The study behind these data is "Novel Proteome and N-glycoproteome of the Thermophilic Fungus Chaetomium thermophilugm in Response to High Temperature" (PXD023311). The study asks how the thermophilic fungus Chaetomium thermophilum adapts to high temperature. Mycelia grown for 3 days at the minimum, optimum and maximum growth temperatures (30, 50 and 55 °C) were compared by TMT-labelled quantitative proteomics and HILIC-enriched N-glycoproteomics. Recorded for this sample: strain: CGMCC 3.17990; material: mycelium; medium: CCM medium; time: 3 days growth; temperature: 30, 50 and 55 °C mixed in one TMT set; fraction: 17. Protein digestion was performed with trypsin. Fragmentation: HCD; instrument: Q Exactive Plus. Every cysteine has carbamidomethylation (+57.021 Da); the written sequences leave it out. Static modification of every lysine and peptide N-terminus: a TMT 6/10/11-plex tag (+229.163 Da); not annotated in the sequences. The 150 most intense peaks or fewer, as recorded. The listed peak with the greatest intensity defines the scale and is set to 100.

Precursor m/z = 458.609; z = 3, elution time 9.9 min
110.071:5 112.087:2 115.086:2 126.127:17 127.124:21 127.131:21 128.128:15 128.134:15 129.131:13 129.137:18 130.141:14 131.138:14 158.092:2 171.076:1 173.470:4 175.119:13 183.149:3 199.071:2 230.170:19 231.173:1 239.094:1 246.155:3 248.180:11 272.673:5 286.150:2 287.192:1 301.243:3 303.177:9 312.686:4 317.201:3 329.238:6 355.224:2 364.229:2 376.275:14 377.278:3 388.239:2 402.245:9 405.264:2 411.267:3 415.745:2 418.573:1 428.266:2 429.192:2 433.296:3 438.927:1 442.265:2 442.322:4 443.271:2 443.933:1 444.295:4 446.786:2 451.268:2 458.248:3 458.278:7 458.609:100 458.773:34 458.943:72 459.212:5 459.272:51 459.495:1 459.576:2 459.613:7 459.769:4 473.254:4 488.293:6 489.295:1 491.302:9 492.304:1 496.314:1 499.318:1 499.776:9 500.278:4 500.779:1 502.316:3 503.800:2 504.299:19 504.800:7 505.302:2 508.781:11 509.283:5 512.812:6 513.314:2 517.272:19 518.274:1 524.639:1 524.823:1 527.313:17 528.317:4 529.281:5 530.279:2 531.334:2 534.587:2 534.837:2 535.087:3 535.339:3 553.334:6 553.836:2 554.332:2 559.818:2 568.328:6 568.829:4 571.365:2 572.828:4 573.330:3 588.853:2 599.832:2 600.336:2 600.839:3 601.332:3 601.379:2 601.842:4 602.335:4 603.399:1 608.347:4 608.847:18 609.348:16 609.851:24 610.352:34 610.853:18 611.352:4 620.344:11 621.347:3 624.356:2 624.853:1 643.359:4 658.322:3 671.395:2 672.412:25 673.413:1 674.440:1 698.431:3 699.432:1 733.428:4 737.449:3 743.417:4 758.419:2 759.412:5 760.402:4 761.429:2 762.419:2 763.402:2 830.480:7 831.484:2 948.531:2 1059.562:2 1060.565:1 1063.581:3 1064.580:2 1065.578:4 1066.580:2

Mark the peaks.
376.275 y1 +K, 491.302 y2 +D, 246.155 y2++, 620.344 y3 +E, 733.428 y4 +L, 830.480 y5 +P, 415.745 y5++, 287.192 b1 +G, 388.239 b2 +T, 272.673 b3++ +R, 442.265 b6++ +PLE, 499.776 b7++ +D, 602.335 y3-H2O, 527.313 b3-NH3, 312.686 b4-NH3++, 737.449 b5-NH3, 458.609 precursor+++, 112.087 immonium R-NH3, 230.170 tag ion, 126.127 tag reporter, 127.124 tag reporter, 127.131 tag reporter, 128.128 tag reporter, 128.134 tag reporter, 129.131 tag reporter, 129.137 tag reporter, 130.141 tag reporter, 131.138 tag reporter, 231.173 tag ion isotope, 377.278 y1 isotope, 458.943 precursor+++ isotope, 492.304 y2 isotope, 500.278 b7++ isotope, 500.779 b7++ 2nd isotope, 528.317 b3-NH3 isotope, 621.347 y3 isotope, 831.484 y5 isotope

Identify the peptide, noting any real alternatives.
GTRPLEDK [99%]

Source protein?
U3 small nucleolar ribonucleoprotein protein lcp5-like protein (CTHT_0037520, G0S7Z2, Chaetomium thermophilum), residues 99 to 106.

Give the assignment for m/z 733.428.
m/z 733.428: y4, the last 4 residues (LEDK), charge 1+.

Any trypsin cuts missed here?
There are none.